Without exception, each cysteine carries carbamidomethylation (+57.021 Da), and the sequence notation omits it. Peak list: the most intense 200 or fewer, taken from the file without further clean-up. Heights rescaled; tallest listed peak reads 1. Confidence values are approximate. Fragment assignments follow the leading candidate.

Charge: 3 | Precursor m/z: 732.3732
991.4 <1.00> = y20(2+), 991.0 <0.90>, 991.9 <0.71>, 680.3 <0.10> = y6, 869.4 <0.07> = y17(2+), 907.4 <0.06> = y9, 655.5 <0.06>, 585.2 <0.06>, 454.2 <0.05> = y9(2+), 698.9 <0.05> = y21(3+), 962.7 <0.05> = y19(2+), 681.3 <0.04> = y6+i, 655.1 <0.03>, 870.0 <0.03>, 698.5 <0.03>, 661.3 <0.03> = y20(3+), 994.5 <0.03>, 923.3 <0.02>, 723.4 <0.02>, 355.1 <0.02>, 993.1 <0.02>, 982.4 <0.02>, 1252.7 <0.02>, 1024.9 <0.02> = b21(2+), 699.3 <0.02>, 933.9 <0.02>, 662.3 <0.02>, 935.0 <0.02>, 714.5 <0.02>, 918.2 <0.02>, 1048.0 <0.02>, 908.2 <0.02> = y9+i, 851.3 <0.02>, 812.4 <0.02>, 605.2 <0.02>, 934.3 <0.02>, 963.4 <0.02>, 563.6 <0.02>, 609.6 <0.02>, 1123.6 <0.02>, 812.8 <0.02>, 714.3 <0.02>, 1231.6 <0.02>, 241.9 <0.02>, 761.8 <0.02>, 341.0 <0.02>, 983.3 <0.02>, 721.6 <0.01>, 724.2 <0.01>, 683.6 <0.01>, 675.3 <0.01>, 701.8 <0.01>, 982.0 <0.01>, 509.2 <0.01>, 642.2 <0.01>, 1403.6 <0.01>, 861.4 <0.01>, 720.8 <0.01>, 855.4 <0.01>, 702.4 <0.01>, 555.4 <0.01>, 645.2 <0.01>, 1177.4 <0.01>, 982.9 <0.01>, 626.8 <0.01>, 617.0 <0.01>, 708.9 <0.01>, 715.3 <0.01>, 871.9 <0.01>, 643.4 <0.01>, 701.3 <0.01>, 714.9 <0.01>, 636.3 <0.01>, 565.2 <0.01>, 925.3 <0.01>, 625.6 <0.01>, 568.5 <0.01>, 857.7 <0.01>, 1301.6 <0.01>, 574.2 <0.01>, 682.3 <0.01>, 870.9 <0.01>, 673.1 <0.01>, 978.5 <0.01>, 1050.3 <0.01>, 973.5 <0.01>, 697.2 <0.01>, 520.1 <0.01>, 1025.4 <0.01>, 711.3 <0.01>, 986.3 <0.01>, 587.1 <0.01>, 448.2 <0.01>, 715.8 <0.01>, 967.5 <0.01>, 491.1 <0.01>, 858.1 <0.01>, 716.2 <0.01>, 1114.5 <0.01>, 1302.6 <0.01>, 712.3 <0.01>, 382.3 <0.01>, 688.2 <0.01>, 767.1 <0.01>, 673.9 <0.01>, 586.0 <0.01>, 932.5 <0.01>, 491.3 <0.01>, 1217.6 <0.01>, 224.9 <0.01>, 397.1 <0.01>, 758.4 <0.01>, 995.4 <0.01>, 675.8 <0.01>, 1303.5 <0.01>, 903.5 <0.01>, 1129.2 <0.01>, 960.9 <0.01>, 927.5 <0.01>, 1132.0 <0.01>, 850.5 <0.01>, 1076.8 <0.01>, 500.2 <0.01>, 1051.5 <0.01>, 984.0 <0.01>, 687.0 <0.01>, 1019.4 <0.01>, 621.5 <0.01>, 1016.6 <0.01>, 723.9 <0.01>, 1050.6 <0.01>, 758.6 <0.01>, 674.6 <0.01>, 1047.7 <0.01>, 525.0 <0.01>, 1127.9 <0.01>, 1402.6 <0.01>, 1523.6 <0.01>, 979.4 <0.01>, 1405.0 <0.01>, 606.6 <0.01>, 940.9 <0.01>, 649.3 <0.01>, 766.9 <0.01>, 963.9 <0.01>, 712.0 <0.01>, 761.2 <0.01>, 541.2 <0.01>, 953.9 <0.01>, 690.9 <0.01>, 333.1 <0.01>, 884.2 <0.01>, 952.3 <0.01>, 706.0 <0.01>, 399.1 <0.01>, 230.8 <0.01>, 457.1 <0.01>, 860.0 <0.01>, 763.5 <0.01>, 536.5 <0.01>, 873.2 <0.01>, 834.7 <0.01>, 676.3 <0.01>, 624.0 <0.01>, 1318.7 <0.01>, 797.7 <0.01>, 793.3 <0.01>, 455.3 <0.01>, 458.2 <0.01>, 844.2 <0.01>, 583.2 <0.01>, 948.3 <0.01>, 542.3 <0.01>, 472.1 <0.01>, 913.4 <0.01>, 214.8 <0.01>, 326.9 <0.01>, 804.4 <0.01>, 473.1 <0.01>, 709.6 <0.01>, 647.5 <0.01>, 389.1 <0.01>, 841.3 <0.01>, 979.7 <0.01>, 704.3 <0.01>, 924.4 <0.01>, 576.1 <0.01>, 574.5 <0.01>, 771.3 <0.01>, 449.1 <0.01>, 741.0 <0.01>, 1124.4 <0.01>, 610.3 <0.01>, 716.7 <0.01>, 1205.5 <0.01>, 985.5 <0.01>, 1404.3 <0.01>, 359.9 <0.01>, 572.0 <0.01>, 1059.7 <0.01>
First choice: TLGGENTTVLCAAGGLPGELHK (confidence 65%); TIGGENTTVLCAAGGLPGELHK (confidence 30%)

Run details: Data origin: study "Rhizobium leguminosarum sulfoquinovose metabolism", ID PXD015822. Sampled organism(s): Rhizobium cf. leguminosarum. Sample conditions: material: whole cell lysate; treatment: sulfoquinovose. Cleaved with trypsin. Recorded with CID fragmentation (instrument: LTQ Orbitrap Elite). Fragments were measured at unit resolution, so match them within 0.5 m/z.